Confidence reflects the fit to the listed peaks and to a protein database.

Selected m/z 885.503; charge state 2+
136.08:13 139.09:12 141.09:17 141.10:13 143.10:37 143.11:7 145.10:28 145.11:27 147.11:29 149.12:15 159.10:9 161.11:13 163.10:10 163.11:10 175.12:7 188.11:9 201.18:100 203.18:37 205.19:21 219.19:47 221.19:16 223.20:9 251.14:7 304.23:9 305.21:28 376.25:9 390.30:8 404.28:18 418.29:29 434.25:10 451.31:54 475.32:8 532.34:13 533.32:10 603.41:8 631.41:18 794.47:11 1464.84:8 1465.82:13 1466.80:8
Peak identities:
m/z 451.31: y1
m/z 418.29: b1
m/z 475.32: b2
m/z 532.34: b3
m/z 631.41: b4
m/z 794.47: b5
m/z 390.30: a1
m/z 603.41: a4
m/z 136.08: imm. Y
m/z 305.21: cleaved tag
Top candidate: (+304.21)-LGGVYFQSYK(+304.21) (secure, 99%)
Formula: C70[13C]14H128N18[15N]2O21
Explained intensity: 25%
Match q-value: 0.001
Residues whose order the peaks leave open: F6-Y9

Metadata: The biological source of the sample is Microcystis aeruginosa. The enzyme used for digestion was trypsin. The measurements used Q Exactive HF as the mass spectrometer and HCD for fragmentation.